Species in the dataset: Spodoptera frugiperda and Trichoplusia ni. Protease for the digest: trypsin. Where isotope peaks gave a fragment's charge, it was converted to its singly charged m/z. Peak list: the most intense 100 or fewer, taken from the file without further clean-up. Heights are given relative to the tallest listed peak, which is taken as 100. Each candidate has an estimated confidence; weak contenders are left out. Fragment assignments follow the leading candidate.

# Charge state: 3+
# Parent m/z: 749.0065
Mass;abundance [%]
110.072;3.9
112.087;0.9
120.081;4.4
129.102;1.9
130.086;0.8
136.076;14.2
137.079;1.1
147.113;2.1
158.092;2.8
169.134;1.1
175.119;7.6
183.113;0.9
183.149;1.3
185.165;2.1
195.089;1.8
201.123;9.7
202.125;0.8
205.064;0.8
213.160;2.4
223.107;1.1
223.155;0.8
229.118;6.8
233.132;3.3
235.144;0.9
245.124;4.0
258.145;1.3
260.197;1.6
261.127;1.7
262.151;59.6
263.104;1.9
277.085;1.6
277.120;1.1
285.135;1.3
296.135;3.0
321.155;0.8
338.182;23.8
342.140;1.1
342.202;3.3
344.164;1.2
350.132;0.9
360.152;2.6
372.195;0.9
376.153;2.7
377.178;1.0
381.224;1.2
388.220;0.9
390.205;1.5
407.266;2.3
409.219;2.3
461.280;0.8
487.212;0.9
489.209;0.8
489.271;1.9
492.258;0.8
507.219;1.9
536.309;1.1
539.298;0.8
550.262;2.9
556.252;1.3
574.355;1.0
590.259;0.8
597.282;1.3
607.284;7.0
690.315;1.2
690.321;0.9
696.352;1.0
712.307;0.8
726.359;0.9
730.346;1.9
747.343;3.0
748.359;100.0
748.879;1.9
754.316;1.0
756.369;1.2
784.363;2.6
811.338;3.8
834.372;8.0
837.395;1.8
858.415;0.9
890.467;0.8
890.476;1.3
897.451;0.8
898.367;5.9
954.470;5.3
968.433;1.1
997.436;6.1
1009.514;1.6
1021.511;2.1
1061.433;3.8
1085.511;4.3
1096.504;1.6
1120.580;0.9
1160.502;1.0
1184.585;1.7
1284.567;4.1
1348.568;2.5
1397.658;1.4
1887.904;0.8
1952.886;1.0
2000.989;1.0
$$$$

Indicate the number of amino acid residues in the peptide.
20 residues in total.

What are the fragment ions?
110.072 [immonium H], 112.087 [immonium R-NH3], 136.076 [immonium Y], 137.079 [immonium Y 13C], 158.092 [y1-NH3], 175.119 [y1], 201.123 [a2], 202.125 [a2 13C], 229.118 [b2], 296.135 [internal TGH], 321.155 [y2-NH3], 338.182 [y2], 376.153 [b3], 409.219 [internal ITGH], 550.262 [y4], 590.259 [y5-NH3], 607.284 [y5], 690.321 [y6-CH4SO], 747.343 [y7-CH4SO], 754.316 [y6], 756.369 [a7], 784.363 [b7], 811.338 [y7], 834.372 [y8-CH4SO], 890.476 [b9-CH4SO], 897.451 [b8], 898.367 [y8], 954.470 [b9], 997.436 [y9-CH4SO], 1021.511 [b10-CH4SO], 1061.433 [y9], 1085.511 [b10], 1096.504 [y10-CH4SO], 1120.580 [b11-CH4SO], 1160.502 [y10], 1184.585 [b11], 1284.567 [y12-CH4SO], 1348.568 [y12], 1397.658 [y13-CH4SO], 1952.886 [y18-CH4SO]

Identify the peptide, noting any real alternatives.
{"VEM(+15.99)ITGHIGMVYSGM(+15.99)GPDYR": 0.99}

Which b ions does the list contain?
b2, b3, b7, b8, b9, b10 and b11.

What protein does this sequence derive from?
Proteasome subunit alpha type (LOC118278603, A0A2H1VM92, Spodoptera frugiperda), residues 65 to 84 (other genes whose proteins hold it: 1).

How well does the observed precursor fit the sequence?
The deviation from the calculated m/z of 749.0077 is -1.6 ppm.